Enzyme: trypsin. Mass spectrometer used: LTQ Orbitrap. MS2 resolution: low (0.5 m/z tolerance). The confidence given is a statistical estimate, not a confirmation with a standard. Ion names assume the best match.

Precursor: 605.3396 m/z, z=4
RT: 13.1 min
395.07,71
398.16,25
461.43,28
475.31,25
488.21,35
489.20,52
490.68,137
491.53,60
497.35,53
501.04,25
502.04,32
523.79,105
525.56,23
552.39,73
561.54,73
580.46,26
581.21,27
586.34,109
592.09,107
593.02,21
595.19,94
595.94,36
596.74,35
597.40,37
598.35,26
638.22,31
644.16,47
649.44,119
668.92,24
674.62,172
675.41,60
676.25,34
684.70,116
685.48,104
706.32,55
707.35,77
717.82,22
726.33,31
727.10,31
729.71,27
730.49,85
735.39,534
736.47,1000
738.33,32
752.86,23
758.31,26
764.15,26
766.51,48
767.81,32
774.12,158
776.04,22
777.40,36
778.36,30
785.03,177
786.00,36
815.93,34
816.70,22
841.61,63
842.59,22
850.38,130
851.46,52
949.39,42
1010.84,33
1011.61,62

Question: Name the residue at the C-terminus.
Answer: Lysine, K.

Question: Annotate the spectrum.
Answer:
- y11++, 592.09
- y12++, 649.44
- y13++, 684.70
- y14++, 735.39
- y14+++, 490.68
- y15++, 785.03
- y19+++, 674.62
- y21+++, 736.47
- y22+++, 774.12
- b4, 398.16
- b8, 850.38
- y6-H2O, 586.34
- b8 isotope, 851.46

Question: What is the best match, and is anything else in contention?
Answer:
- VLGKPIELVTADHQNKADIAASK - 0.99

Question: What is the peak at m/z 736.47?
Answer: mz=736.47; ion=y21+++; description=the last 21 residues (GKPIELVTADHQNKADIAASK), charge 3+

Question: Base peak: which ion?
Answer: m/z 736.47 = y21+++; the last 21 residues (GKPIELVTADHQNKADIAASK), charge 3+.